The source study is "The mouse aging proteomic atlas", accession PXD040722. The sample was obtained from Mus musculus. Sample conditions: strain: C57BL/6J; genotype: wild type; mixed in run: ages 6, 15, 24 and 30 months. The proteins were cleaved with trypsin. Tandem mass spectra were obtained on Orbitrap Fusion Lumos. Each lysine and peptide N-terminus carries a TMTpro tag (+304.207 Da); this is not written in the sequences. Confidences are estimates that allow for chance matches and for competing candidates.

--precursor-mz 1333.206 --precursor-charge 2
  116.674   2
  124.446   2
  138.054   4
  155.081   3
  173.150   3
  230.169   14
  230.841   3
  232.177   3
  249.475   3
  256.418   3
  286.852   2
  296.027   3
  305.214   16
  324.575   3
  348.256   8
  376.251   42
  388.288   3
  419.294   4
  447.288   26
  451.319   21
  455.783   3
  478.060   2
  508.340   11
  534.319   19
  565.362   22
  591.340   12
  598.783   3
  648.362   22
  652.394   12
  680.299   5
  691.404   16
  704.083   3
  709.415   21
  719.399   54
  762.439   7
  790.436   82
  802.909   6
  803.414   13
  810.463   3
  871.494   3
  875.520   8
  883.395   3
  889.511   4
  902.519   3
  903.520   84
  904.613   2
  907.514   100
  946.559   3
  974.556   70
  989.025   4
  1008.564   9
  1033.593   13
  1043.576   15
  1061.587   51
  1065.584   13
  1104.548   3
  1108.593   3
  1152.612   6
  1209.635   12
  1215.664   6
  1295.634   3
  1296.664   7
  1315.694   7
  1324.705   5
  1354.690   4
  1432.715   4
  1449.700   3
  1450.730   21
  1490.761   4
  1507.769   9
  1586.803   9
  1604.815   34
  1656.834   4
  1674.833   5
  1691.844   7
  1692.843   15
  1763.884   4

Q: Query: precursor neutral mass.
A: Subtract 1.00728 from the m/z and multiply the result by 2: 2664.397 Da.

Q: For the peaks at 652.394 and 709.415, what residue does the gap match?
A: With a residue mass of 57.021, glycine (G) matches the gap of 57.021.

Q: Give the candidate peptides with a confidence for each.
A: AASGGAALASPGPGSGSGTPTGSGGK 99%

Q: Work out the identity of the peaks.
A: 155.081 [PG internal], 305.214 [whole tag], 348.256 [a1], 376.251 [b1], 419.294 [a2], 447.288 [b2], 451.319 [y1], 508.340 [y2], 534.319 [b3], 565.362 [y3], 591.340 [b4], 648.362 [b5], 652.394 [y4], 691.404 [y5-H2O], 709.415 [y5], 719.399 [b6], 762.439 [a7], 790.436 [b7], 802.909 [y16++], 810.463 [y6], 875.520 [a8], 889.511 [y7-H2O], 903.520 [b8], 907.514 [y7], 946.559 [a9], 974.556 [b9], 1008.564 [y8], 1033.593 [a10], 1043.576 [b10-H2O], 1061.587 [b10], 1065.584 [y9], 1152.612 [y10], 1209.635 [y11], 1215.664 [b12], 1296.664 [y12], 1450.730 [y14], 1507.769 [y15], 1586.803 [y16-H2O], 1604.815 [y16], 1674.833 [y17-NH3], 1691.844 [y17]

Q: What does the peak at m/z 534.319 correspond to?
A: For m/z 534.319, the assignment is b3: the first 3 residues (AAS), charge 1+.

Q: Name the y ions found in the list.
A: y1, y2, y3, y4, y5, y6, y7, y8, y9, y10, y11, y12, y14, y15, y16 and y17.

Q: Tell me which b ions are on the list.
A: b1, b2, b3, b4, b5, b6, b7, b8, b9, b10 and b12.